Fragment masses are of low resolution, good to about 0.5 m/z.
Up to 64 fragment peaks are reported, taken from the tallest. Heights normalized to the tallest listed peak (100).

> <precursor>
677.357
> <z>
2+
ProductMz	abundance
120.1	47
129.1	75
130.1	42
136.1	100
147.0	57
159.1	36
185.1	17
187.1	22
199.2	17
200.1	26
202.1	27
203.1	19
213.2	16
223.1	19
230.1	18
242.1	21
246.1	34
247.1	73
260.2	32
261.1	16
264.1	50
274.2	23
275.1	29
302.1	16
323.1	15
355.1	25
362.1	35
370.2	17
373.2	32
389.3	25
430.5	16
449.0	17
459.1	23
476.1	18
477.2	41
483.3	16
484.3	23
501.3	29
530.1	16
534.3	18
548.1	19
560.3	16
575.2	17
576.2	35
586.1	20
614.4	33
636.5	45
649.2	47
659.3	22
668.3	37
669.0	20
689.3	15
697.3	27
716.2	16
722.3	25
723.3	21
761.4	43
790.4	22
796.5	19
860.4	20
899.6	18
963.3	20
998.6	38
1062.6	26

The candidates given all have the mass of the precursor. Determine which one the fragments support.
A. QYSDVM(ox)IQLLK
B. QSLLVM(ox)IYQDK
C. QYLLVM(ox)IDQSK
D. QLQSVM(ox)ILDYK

Option A.

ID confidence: 0.99
Ions assigned: 147.0 = y(1); 260.2 = y(2); 373.2 = y(3); 501.3 = y(4); 614.4 = y(5); 761.4 = y(6); 860.4 = y(7); 1062.6 = y(9); 129.1 = y(1)-18; 242.1 = y(2)-18; 355.1 = y(3)-18; 483.3 = y(4)-18; 484.3 = y(4)-17; 274.2 = b(2)-18; 275.1 = b(2)-17; 362.1 = b(3)-17; 476.1 = b(4)-18; 477.2 = b(4)-17; 575.2 = b(5)-18; 722.3 = b(6)-18; 963.3 = b(8)-18; 264.1 = a(2); 668.3 = parent-18^2; 136.1 = imm Y